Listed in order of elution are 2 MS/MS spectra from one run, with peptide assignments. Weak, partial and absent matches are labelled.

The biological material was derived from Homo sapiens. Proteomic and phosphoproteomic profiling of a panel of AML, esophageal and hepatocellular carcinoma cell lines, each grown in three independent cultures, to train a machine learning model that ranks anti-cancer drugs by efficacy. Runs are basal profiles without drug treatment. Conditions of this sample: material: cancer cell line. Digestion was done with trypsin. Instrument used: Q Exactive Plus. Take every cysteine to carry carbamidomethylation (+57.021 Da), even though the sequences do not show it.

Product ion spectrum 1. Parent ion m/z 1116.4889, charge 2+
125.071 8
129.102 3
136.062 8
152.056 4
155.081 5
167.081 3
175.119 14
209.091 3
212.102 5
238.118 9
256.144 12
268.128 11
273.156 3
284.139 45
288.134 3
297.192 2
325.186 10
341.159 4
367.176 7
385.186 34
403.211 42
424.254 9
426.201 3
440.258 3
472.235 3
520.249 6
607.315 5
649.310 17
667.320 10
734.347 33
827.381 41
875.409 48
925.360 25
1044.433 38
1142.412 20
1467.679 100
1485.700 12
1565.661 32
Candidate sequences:
  PWTPGQPGGLVGCPGSGGS[Phospho]PMR - 0.85
Monoisotopic mass: 2230.9653 Da; Stretches of unproven order: P1-W2, P4-Q6, P7-V11, G12-C13, P14-S19, P20-M21
Interpreted peaks:
  175.119 y1
  403.211 y3
  925.360 y9
  1142.412 y11
  1565.661 y16
  284.139 b2
  385.186 b3
  667.320 b6
  472.235 y4-H3PO4
  827.381 y9-H3PO4
  1044.433 y11-H3PO4
  1467.679 y16-H3PO4
  734.347 y16-H3PO4^2
  875.409 y19-H3PO4^2
  367.176 b3-H2O
  649.310 b6-H2O
  256.144 a2
  155.081 PG internal
  212.102 PGG internal
  288.134 WT internal
  325.186 PGGL internal
  424.254 PGGLV internal

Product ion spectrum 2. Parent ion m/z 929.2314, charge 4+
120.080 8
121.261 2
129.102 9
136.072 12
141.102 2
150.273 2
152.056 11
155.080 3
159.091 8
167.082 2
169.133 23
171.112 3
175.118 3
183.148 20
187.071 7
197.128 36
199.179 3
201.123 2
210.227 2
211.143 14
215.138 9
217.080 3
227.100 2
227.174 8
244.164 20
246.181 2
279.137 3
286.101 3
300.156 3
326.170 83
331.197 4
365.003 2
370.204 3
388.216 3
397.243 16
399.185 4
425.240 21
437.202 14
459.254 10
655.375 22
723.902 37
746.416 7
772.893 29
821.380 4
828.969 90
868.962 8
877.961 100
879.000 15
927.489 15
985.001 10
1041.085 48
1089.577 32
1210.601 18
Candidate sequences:
  LLYSDYGIGEVPVEPLDVPLPSTIRPAS[Phospho]PVAGSPK - 0.75
  LLYSDYGIGEVPVEPLDVPLPS[Phospho]TIRPASPVAGSPK - 0.10
Interpreted peaks for the leading candidate:
  244.164 y2
  331.197 y3
  388.216 y4
  459.254 y5
  655.375 y7
  772.893 y15^2
  877.961 y17^2
  927.489 y18^2
  985.001 y19^2
  227.174 b2
  1210.601 b11
  129.102 y1-H2O
  370.204 y4-H2O
  723.902 y15-H3PO4^2
  828.969 y17-H3PO4^2
  868.962 y17-H2O^2
  1041.085 y21-H3PO4^2
  199.179 a2
  169.133 VP-CO internal
  171.112 GI internal
  183.148 PL-CO internal
  187.071 GE internal
  197.128 VP internal
  211.143 PL internal
  215.138 TI internal
  227.100 EP internal
  300.156 IGE internal
  326.170 EVP internal
  425.240 EVPV internal